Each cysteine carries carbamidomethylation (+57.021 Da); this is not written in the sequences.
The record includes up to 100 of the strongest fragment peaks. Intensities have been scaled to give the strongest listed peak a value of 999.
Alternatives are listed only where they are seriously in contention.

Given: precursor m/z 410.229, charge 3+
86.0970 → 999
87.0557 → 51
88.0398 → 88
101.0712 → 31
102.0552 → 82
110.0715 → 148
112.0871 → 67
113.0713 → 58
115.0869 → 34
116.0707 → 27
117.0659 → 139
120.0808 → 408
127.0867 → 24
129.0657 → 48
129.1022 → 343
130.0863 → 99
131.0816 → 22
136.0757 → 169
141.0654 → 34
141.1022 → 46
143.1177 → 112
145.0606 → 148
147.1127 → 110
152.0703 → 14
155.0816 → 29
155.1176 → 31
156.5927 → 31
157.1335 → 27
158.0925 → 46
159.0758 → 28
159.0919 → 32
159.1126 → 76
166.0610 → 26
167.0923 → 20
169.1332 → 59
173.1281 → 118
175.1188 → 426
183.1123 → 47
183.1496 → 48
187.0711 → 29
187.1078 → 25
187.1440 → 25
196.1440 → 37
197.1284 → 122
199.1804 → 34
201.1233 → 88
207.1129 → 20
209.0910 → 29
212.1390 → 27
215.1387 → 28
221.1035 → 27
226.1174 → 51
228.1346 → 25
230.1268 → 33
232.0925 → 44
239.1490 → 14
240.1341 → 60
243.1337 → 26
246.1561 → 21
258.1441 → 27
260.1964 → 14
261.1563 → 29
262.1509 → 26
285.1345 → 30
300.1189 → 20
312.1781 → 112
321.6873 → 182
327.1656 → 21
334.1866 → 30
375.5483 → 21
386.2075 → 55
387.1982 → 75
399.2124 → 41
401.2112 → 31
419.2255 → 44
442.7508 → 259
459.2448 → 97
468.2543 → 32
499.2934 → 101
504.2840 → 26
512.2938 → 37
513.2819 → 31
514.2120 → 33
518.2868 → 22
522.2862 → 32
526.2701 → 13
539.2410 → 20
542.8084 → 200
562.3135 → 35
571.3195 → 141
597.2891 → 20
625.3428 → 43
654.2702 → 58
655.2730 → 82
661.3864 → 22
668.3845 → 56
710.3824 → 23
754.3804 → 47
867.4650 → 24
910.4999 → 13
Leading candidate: SGSLLEVRPDR (0.99)
Mods: none
Monoisotopic mass: 1227.6571 Da
Bond coverage: 8 of 10
Protein: fructose-bisphosphatase (FBPC4, B7FUS3)
Position in protein: 412-422
Explained peaks: y1 175.12 | y3 387.20 | y5++ 321.69 | y6++ 386.21 | y7++ 442.75 | y8++ 499.29 | y9++ 542.81 | y10++ 571.32 | b2 145.06 | b3 232.09 | y1-NH3 158.09 | y4-NH3 526.27 | y5-NH3 625.34 | y6-NH3 754.38 | y7-NH3 867.47 | y10-H2O++ 562.31 | b4-H2O 327.17 | a2 117.07 | internal SL-CO 173.13 | internal SL-H2O 183.11 | internal SL 201.12 | internal LE-CO 215.14 | internal GSL-H2O 240.13 | internal LE 243.13 | internal GSL 258.14 | internal VRPD 468.25 | immonium L/I 86.10 | immonium D 88.04 | immonium E 102.06 | immonium R-NH3 112.09

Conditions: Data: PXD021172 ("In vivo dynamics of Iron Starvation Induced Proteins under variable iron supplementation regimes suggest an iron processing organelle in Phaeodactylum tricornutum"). Sample species: Phaeodactylum tricornutum. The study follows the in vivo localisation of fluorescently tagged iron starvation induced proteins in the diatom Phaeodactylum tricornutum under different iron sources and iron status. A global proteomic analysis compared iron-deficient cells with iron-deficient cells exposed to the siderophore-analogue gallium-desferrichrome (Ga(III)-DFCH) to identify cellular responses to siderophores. Sample details: material: cells. Enzyme: trypsin. Recorded on Q Exactive Plus.